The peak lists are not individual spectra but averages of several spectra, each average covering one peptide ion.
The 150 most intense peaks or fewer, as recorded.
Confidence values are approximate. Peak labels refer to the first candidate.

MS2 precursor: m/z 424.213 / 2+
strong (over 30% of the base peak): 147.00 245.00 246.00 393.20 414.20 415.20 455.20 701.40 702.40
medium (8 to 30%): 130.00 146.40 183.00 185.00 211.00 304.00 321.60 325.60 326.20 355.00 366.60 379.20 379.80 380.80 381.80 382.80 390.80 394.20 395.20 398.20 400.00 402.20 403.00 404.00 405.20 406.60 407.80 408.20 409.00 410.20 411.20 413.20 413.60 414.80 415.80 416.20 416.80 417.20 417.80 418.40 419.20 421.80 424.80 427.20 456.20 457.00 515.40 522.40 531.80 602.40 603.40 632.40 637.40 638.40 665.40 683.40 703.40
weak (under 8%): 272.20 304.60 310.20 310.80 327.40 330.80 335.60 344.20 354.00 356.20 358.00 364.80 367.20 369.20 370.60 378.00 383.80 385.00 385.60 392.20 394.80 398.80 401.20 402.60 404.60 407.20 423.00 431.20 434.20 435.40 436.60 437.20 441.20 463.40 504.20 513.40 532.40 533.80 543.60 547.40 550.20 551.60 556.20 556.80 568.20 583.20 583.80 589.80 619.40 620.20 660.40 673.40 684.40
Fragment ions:
y1	147.00
y3	393.20
y4	522.40
y5	637.40
b2	211.00
b3	326.20
b4	455.20
b5	602.40
b6	701.40
y5-H2O	619.40
b4-H2O	437.20
b6-H2O	683.40
a2	183.00
precursor-H2O²⁺	415.20
y3 isotope	394.20
b4 isotope	456.20
y5 isotope	638.40
b6-H2O isotope	684.40
b6 isotope	702.40
Call: E(pyro)VDEFVK (0.95)
Modified residues: cyclisation to pyroglutamate on E1
Molecular formula: C39H58N8O13
Monoisotopic mass: 846.4123 Da
Intensity explained: 35%
Bonds covered: 5 of 6

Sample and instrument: Sample: Danio rerio. MS2 fragmentation method: CID. Expect fragment mass errors of up to 0.5 m/z.